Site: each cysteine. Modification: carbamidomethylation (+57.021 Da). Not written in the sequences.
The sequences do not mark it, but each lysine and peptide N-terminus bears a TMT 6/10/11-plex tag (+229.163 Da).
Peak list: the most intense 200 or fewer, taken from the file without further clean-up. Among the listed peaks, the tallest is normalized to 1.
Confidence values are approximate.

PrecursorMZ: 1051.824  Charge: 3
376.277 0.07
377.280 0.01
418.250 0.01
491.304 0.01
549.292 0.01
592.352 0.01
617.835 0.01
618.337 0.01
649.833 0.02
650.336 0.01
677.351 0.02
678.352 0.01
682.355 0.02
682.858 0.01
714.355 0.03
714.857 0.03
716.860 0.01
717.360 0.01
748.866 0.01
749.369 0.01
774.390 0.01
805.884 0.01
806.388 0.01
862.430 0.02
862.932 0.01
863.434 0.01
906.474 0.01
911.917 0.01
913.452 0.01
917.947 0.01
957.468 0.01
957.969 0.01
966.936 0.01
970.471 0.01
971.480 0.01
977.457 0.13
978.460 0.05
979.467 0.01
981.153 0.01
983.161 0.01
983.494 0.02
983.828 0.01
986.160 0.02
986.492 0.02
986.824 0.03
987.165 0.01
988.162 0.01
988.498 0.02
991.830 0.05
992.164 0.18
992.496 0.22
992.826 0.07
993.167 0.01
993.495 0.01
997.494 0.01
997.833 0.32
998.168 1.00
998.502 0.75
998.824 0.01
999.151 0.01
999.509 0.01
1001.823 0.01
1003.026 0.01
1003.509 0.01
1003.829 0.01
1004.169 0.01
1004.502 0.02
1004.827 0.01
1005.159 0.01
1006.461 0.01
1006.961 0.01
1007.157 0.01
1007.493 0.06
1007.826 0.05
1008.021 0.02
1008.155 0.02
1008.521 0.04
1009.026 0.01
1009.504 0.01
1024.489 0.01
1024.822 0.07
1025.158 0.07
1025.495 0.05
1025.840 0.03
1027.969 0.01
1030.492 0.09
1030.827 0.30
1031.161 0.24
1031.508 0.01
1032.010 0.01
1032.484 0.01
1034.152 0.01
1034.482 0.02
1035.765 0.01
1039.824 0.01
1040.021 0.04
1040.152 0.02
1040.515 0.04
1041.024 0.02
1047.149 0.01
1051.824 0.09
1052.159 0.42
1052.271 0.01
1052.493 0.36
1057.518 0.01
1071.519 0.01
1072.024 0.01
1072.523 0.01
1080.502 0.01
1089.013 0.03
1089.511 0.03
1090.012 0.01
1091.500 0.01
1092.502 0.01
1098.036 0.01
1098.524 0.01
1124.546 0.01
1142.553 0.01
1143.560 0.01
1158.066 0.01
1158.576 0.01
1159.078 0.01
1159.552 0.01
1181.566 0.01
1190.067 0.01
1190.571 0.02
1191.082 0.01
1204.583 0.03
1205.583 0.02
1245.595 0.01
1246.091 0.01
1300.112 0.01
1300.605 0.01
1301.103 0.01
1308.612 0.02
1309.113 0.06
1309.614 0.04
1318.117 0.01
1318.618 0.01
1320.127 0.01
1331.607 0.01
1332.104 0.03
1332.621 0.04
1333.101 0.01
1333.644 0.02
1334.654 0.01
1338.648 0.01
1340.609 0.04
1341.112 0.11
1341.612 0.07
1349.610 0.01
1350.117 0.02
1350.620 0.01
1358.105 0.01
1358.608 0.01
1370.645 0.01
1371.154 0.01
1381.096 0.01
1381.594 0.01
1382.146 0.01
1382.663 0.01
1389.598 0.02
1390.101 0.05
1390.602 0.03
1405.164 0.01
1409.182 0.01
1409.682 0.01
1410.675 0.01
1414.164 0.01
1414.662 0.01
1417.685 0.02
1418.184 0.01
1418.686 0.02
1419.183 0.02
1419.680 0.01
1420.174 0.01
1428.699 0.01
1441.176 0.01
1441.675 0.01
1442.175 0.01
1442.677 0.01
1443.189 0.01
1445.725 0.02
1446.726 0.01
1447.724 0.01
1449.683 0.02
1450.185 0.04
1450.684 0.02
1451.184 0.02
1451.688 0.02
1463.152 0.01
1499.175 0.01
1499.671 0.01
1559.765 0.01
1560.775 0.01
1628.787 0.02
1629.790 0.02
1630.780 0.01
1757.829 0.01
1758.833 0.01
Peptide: STMQGQDNIQINS(+79.97)ERATGSSM(+15.99)TDK (confidence 99%)
Chemical formula: C117[13C]8H212N35[15N]2O51PS2
Bond coverage: 18 of 23
Taxon: Plasmodium falciparum
Stretches of unproven order: S1-T2, G5-Q6, Q10-I11, S19-M21
Fragment assignments:
376.277	y1
377.280	y1 M+1
418.250	b2
491.304	y2
549.292	b3
592.352	y3
617.835	y10-CH4SO++
618.337	y10-CH4SO++ M+1
649.833	y10++
650.336	y10++ M+1
677.351	b4
678.352	b4 M+1
682.355	y11-CH4SO++
682.858	y11-CH4SO++ M+1
714.355	y11++
714.857	y11++ M+1
748.866	y12-H3PO4++
749.369	y12-H3PO4++ M+1
805.884	y13-H3PO4++
806.388	y13-H3PO4++ M+1
862.430	b6
863.434	b6 M+1
906.474	y7-CH4SO
913.452	y6
957.468	b15-H3PO4++
966.936	y15-NH3++
970.471	y7
971.480	y7 M+1
977.457	b7
978.460	b7 M+1
979.467	b7 M+2
1006.461	b15++
1006.961	b15++ M+1
1030.492	prec-CH4SO+++
1030.827	prec-CH4SO+++ M+1
1031.161	prec-CH4SO+++ M+2
1040.021	y17-H3PO4++
1040.515	y17-H3PO4++ M+1
1041.024	y17-H3PO4++ M+2
1051.824	prec+++
1071.519	y8
1072.523	y8 M+1
1080.502	y17-NH3++
1089.013	y17++
1089.511	y17++ M+1
1090.012	y17++ M+2
1091.500	b8
1092.502	b8 M+1
1124.546	y9-H2O
1142.553	y9
1143.560	y9 M+1
1190.067	y20-H3PO4++
1190.571	y20-H3PO4++ M+1
1191.082	y20-H3PO4++ M+2
1204.583	b9
1205.583	b9 M+1
1340.609	b23-H3PO4++
1341.112	b23-H3PO4++ M+1
1341.612	b23-H3PO4++ M+2
1381.096	b23-NH3++
1381.594	b23-NH3++ M+1
1389.598	b23++
1390.101	b23++ M+1
1390.602	b23++ M+2
1428.699	b11-NH3
1445.725	b11
1446.726	b11 M+1
1447.724	b11 M+2
1559.765	b12
1560.775	b12 M+1
1628.787	b13-H3PO4
1629.790	b13-H3PO4 M+1
1757.829	b14-H3PO4
1758.833	b14-H3PO4 M+1

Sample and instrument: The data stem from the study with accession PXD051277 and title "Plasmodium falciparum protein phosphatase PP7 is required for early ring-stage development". Source organism: Plasmodium falciparum 3D7. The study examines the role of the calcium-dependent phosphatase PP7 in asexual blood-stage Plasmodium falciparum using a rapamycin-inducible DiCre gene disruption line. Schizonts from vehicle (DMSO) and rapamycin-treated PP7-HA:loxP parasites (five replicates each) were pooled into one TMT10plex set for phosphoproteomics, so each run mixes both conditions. Experimental condition: strain: 3D7 DiCre PP7-HA:loxP; material: schizonts (saponin-lysed parasite pellet); medium: RPMI 1640 with Albumax II in human erythrocytes; extract: SMOAC phosphopeptide enrichment, basic reversed-phase fractionation; tmt channels: vehicle (DMSO) vs rapamycin-induced PP7 disruption, 5 each; fraction: fraction 4. Protein cleavage by trypsin. For these measurements the instrument was Orbitrap Eclipse and fragmentation was done by CID.